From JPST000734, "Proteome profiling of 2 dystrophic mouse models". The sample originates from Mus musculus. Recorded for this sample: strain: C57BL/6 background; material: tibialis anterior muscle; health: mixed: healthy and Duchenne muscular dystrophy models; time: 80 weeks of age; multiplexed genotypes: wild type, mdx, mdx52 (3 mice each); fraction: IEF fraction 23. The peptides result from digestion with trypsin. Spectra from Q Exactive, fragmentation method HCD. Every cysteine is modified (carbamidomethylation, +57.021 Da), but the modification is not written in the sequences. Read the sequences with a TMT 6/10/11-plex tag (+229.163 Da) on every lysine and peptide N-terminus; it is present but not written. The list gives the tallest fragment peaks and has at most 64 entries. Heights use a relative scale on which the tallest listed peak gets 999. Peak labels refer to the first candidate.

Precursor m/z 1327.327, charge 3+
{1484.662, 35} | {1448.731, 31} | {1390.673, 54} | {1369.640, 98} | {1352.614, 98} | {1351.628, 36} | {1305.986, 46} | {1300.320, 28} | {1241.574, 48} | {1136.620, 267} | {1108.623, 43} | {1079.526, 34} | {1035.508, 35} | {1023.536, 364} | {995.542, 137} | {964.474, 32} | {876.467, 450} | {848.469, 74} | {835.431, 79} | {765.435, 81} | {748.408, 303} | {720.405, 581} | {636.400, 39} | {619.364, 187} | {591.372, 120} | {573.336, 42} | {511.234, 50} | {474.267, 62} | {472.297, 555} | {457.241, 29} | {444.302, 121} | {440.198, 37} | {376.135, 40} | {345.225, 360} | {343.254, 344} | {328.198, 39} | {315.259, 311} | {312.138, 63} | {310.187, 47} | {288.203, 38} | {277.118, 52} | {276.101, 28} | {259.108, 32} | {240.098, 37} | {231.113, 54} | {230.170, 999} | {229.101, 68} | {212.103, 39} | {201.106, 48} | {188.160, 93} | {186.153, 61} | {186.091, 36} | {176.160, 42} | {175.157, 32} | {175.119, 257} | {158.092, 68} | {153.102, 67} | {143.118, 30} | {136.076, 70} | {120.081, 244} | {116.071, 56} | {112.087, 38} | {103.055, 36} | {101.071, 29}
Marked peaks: Q immonium (101.07), R-NH3 immonium (112.09), F immonium (120.08), Y immonium (136.08), y1-NH3 (158.09), y1 (175.12), tag ion (230.17), int. EF-H2O (259.11), int. EF (277.12), y2 (288.20), a1 (315.26), y3-NH3 (328.20), b1 (343.25), y3 (345.23), int. PM[Oxidation]M (376.14), a2 (444.30), y4-NH3 (457.24), b2 (472.30), y4 (474.27), y5 (573.34), a3 (591.37), b3 (619.36), y6 (720.41), b4 (748.41), y7 (835.43), a5 (848.47), b5 (876.47), y8 (964.47), a6 (995.54), b6 (1023.54), y16^2 (1035.51), a7 (1108.62), b7 (1136.62), y11 (1241.57), prec-CH4SO^3 (1305.99), y12-H2O (1351.63), y12-NH3 (1352.61), y12 (1369.64), y13 (1484.66)
Interpretation: IEFEQFLPM[Oxidation]MQAISNNKDQGGYEDFVEGLR
Est. probability: 0.60
Not ruled out: IEFEQFLPMM[Oxidation]QAISNNKDQGGYEDFVEGLR - 0.40
The site of the modification is ambiguous.
Species: Mus musculus